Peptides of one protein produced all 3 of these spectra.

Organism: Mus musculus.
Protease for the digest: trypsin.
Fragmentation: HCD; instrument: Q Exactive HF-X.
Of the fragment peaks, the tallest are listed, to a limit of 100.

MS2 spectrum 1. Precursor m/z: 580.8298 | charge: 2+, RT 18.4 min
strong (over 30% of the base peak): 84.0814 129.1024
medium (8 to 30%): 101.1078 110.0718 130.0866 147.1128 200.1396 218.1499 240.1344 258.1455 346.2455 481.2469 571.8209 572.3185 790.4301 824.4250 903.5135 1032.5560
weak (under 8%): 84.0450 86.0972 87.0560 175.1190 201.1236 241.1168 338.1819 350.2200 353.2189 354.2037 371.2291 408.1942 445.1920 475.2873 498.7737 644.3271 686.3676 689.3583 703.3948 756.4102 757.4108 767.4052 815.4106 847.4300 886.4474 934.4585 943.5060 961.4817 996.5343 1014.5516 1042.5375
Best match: KELSEVEKAK
Certainty: 99%
Close rivals: none in contention
Labelled peaks:
m/z 84.05: E-H2O immonium
m/z 84.08: K-NH3 immonium
m/z 86.10: L/I immonium
m/z 101.11: a1
m/z 129.10: y1-H2O
m/z 130.09: y1-NH3
m/z 147.11: y1
m/z 200.14: y2-H2O
m/z 201.12: y2-NH3
m/z 218.15: y2
m/z 240.13: b2-H2O
m/z 241.12: b2-NH3
m/z 258.15: b2
m/z 346.25: y3
m/z 353.22: b3-H2O
m/z 354.20: b3-NH3
m/z 371.23: b3
m/z 445.19: int(SEVE)
m/z 475.29: y4
m/z 498.77: b9-H2O(2+)
m/z 571.82: precursor-H2O(2+)
m/z 572.32: precursor-NH3(2+)
m/z 686.37: b6
m/z 703.39: y6
m/z 790.43: y7
m/z 815.41: b7
m/z 903.51: y8
m/z 943.51: b8
m/z 996.53: b9-H2O
m/z 1014.55: b9
m/z 1032.56: y9

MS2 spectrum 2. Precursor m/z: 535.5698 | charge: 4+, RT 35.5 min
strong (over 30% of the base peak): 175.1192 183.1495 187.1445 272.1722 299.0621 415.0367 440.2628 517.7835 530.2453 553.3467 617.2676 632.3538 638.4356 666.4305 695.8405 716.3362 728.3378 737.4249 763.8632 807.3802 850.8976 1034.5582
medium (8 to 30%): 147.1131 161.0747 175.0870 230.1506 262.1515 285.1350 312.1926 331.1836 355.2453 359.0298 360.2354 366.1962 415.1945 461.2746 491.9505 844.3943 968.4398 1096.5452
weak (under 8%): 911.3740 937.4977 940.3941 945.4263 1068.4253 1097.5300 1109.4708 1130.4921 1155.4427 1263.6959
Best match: VRVPTIPITKPHTMKPAPR
Certainty: 99%
Close rivals: none in contention
Labelled peaks:
m/z 175.12: y1
m/z 272.17: y2
m/z 312.19: int(PTI)
m/z 355.25: b3
m/z 440.26: y4
m/z 491.95: y13(3+)
m/z 517.78: y9(2+)
m/z 553.35: b5
m/z 632.35: y11(2+)
m/z 638.44: a6
m/z 666.43: b6
m/z 737.42: y13(2+)
m/z 937.50: y8
m/z 1034.56: y9
m/z 1263.70: y11

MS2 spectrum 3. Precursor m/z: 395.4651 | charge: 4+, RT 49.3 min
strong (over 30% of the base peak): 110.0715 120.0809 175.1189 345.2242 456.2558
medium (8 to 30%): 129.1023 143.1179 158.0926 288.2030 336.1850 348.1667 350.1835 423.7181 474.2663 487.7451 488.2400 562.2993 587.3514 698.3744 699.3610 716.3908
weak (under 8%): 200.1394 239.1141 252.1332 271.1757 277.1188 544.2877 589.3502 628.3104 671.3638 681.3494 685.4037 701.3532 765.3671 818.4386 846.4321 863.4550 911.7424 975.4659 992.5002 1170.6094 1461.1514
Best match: QVHLTHFELEGLR
Certainty: 99%
Close rivals: none in contention
Labelled peaks:
m/z 110.07: H immonium
m/z 120.08: F immonium
m/z 158.09: y1-NH3
m/z 175.12: y1
m/z 200.14: a2
m/z 239.11: int(TH)
m/z 271.18: y2-NH3
m/z 277.12: int(FE)
m/z 288.20: y2
m/z 345.22: y3
m/z 348.17: b3-NH3
m/z 350.18: b6-NH3(2+)
m/z 423.72: b7-NH3(2+)
m/z 456.26: y4-H2O
m/z 474.27: y4
m/z 487.75: b8-H2O(2+)
m/z 488.24: b8-NH3(2+)
m/z 544.29: b9-H2O(2+)
m/z 562.30: b5-NH3
m/z 587.35: y5
m/z 698.37: b6-H2O
m/z 699.36: b6-NH3
m/z 716.39: b6
m/z 846.43: b7-NH3
m/z 863.46: b7
m/z 975.47: b8-NH3
m/z 992.50: b8

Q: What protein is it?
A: Lysine-specific demethylase 2A (Kdm2a, P59997).

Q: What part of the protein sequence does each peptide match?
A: QVHLTHFELEGLR (450-462), VRVPTIPITKPHTMKPAPR (530-548), KELSEVEKAK (784-793).

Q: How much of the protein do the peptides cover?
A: A total of 42 of 1161 residues (4%).